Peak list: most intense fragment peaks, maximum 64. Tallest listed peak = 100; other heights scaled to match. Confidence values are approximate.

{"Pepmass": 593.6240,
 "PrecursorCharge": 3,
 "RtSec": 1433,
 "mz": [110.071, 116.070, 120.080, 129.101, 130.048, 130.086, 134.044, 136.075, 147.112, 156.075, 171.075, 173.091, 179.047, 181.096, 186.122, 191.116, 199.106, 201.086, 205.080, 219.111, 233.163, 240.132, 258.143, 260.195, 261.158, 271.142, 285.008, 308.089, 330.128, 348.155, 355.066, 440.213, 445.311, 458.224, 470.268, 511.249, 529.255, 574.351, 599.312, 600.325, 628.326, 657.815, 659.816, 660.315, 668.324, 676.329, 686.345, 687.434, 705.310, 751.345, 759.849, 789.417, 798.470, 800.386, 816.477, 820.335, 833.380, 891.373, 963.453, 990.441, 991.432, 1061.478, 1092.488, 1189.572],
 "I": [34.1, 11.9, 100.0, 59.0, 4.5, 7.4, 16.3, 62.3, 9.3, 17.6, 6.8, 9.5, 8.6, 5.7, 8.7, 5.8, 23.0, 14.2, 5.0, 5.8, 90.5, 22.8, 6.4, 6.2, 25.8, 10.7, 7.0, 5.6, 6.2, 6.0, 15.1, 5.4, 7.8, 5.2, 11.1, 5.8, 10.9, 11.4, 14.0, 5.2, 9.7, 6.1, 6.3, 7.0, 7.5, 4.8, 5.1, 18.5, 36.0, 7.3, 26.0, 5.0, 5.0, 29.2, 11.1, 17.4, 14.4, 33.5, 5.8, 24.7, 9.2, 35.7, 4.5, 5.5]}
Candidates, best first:
1) LFAEEKAVADTRDQAD	99%
Mods: none | Calculated mass: 1777.8483 Da | Share of listed intensity explained: 52% | Source protein: Polymeric immunoglobulin receptor (PIGR, P01833) | Location: 604-619 | Protein's organism: Homo sapiens | Measured neutral mass: 1777.850 Da | Order not shown by the fragments: A3-E4, T11-Q14
Marked peaks: 120.080: imm. F | 134.044: y(1) | 173.091: internal-AE-CO | 191.116: internal-FA-CO | 201.086: internal-AE | 205.080: y(2) | 219.111: internal-FA | 233.163: a(2) | 240.132: internal-EK-H2O | 258.143: internal-EK | 261.158: b(2) | 330.128: internal-AEE | 348.155: internal-FAE | 458.224: internal-AEEK | 529.255: b(10)-NH3 2+ | 659.816: y(12) 2+ | 660.315: y(12) 2+ iso1 | 705.310: y(6) | 759.849: y(14) 2+ | 820.335: y(7) | 833.380: y(15) 2+ | 891.373: y(8) | 990.441: y(9) | 1061.478: y(10) | 1189.572: y(11)

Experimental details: The sample was sourced from Homo sapiens. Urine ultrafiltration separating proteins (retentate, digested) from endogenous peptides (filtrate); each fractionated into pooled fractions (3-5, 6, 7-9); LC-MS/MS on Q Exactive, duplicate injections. Experimental condition: material: urine; clinical group: healthy; extract: endogenous peptide fraction (ultrafiltrate); fraction: fraction 7-9; method: LC-MS/MS, Q Exactive. The spectra were recorded with HCD fragmentation.